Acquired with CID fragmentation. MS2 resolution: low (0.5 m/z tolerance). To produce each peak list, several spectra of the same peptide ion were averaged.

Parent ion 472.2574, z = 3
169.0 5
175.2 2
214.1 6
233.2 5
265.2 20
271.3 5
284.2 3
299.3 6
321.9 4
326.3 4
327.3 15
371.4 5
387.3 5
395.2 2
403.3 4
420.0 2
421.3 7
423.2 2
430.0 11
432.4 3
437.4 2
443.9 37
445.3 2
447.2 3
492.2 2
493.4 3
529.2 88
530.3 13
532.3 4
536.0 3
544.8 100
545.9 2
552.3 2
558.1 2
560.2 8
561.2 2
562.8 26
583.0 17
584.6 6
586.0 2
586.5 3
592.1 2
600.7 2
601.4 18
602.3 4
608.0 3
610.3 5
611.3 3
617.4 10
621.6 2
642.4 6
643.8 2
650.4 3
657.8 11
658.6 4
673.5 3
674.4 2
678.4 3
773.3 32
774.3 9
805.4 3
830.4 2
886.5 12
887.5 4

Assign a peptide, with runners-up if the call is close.
GGVIPGEYIPAVDK [secure]

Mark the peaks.
| m/z | ion |
|---|---|
| 529.2 | y(5) |
| 265.2 | y(5)++ |
| 642.4 | y(6) |
| 805.4 | y(7) |
| 403.3 | y(7)++ |
| 544.8 | y(10)++ |
| 601.4 | y(11)++ |
| 214.1 | b(3) |
| 327.3 | b(4) |
| 610.3 | b(7) |
| 773.3 | b(8) |
| 886.5 | b(9) |
| 443.9 | b(9)++ |
| 530.3 | y(5) 13C |
| 774.3 | b(8) 13C |
| 887.5 | b(9) 13C |

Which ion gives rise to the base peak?
At m/z 544.8 the ion is y(10)++, which denotes the last 10 residues (PGEYIPAVDK), charge 2+.

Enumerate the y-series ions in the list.
y5, y6, y7, y10 and y11.